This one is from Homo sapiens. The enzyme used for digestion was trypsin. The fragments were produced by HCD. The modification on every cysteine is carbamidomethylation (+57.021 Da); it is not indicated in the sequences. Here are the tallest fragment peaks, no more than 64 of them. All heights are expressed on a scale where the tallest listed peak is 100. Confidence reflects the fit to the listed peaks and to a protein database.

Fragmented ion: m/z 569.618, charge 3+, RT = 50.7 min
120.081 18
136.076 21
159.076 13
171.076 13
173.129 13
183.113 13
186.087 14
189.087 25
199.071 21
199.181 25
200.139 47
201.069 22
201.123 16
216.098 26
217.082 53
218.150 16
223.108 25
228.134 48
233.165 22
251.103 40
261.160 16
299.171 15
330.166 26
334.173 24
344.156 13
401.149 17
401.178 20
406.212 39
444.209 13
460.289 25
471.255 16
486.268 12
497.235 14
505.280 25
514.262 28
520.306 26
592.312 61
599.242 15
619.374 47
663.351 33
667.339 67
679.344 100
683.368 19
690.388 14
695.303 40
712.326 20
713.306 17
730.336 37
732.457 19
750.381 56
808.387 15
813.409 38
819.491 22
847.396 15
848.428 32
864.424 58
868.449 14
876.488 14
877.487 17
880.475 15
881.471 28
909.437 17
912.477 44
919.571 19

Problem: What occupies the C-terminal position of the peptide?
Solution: Lysine [K].

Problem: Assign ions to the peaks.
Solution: y2+ at 218.150; y4+ at 406.212; y5+ at 505.280; y6+ at 592.312; y7+ at 679.344; y8+ at 750.381; y9+ at 864.424; b2+ at 216.098; b3+ at 344.156; b4+ at 401.178; b5+ at 514.262; b7+ at 730.336; y2-H2O+ at 200.139; y2-NH3+ at 201.123; y9-NH3+ at 847.396; b2-NH3+ at 199.071; b5-NH3+ at 497.235; b7-H2O+ at 712.326; b7-NH3+ at 713.306; a5+ at 486.268; int QGI at 299.171; int ISE at 330.166; int SELN at 444.209

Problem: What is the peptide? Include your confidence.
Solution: TNQGISELNASSVGMAK [confident]

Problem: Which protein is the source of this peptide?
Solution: Phosphorylase b kinase regulatory subunit alpha, skeletal muscle isoform (PHKA1, P46020), residues 190 to 206.

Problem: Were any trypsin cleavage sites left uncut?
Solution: No, none.

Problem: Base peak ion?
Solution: Ion y7+ is the peak at m/z 679.344: the last 7 residues (SSVGMAK), charge 1+.